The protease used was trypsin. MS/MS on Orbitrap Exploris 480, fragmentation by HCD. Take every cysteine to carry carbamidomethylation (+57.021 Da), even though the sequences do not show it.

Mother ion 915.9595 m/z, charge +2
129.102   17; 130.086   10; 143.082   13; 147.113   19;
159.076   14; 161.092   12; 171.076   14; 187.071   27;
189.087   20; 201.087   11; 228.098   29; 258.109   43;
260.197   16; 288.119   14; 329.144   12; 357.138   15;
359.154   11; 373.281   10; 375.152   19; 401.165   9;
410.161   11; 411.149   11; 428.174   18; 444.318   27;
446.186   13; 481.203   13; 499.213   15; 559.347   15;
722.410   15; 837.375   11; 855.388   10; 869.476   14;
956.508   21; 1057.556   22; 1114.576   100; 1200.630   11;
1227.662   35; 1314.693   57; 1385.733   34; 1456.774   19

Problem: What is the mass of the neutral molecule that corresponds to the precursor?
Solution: 1829.904 Da, i.e. (m/z − 1.00728) × 2.

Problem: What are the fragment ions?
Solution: 147.113 (y1 +K), 260.197 (y2 +L), 373.281 (y3 +L), 444.318 (y4 +A), 559.347 (y5 +D), 722.410 (y6 +Y), 869.476 (y7 +F), 956.508 (y8 +S), 1057.556 (y9 +T), 1114.576 (y10 +G), 1227.662 (y11 +L), 1314.693 (y12 +S), 1385.733 (y13 +A), 1456.774 (y14 +A), 189.087 (b2 +ST), 375.152 (b4 +GE), 446.186 (b5 +A), 129.102 (y1-H2O), 130.086 (y1-NH3), 171.076 (b2-H2O), 228.098 (b3-H2O), 357.138 (b4-H2O), 428.174 (b5-H2O), 499.213 (b6-H2O), 161.092 (a2), 143.082 (int AA), 159.076 (int TG), 187.071 (int GE), 201.087 (int EA), 258.109 (int GEA), 288.119 (int TGE), 329.144 (int GEAA), 359.154 (int TGEA)

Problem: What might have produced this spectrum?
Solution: STGEAASLGTSFYDALLK
Estimated confidence: almost certain, 99%

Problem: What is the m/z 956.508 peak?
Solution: Peak at m/z 956.508, assigned y8: the last 8 residues (SFYDALLK), charge 1+.

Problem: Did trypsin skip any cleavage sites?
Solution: No, none.

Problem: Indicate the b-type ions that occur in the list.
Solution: b2, b4 and b5.